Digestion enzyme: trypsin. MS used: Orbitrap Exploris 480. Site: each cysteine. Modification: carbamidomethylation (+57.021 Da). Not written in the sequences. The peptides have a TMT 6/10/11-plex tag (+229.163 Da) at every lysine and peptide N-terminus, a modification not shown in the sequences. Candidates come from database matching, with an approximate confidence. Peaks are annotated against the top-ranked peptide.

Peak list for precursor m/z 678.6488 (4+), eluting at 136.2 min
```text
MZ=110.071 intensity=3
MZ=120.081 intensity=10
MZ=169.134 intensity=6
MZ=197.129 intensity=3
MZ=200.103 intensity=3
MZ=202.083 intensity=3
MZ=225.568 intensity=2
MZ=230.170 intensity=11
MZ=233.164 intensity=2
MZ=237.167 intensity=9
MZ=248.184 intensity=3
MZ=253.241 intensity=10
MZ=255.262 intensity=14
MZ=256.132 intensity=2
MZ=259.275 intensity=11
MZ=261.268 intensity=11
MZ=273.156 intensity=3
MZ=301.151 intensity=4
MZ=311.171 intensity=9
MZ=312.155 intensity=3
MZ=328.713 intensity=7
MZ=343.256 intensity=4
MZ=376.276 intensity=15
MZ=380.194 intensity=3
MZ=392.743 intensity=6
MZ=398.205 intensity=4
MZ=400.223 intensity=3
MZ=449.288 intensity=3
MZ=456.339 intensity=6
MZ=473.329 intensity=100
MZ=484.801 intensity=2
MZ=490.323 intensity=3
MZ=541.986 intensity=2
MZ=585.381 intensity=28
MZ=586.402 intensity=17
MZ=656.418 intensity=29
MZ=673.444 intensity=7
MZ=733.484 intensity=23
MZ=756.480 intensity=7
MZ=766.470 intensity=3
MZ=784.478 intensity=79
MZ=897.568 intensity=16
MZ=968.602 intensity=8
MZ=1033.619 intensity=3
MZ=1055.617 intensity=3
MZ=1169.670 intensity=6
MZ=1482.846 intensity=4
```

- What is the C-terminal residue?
  The residue is lysine (K).

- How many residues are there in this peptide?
  22 residues in total.

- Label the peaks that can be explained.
  120.081 = F immonium | 169.134 = internal PV-CO | 197.129 = internal PV | 200.103 = internal AQ | 202.083 = internal NS | 230.170 = cleaved tag | 237.167 = y2^2 | 301.151 = internal VNS | 311.171 = internal PVN | 312.155 = internal VDP | 343.256 = b1 | 376.276 = y1 | 398.205 = internal PVNS | 456.339 = b2 | 473.329 = y2 | 585.381 = b3 | 586.402 = y3 | 656.418 = b4 | 733.484 = y4 | 756.480 = a5 | 766.470 = b5-H2O | 784.478 = b5 | 897.568 = b6 | 968.602 = b7 | 1033.619 = y7 | 1055.617 = b8 | 1169.670 = b10 | 1482.846 = b13

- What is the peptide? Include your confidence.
  1) LLEAQLASGGVVDPVNSVFLPK, almost certain, 99%

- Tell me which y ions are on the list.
  y1, y2, y3, y4 and y7.

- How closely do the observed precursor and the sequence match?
  m/z (calc) = 678.6492; error = -0.5 ppm.

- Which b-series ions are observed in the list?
  b1, b2, b3, b4, b5, b6, b7, b8, b10 and b13.

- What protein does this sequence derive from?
  Desmoplakin (Dsp, E9Q557), residues 2136 to 2157.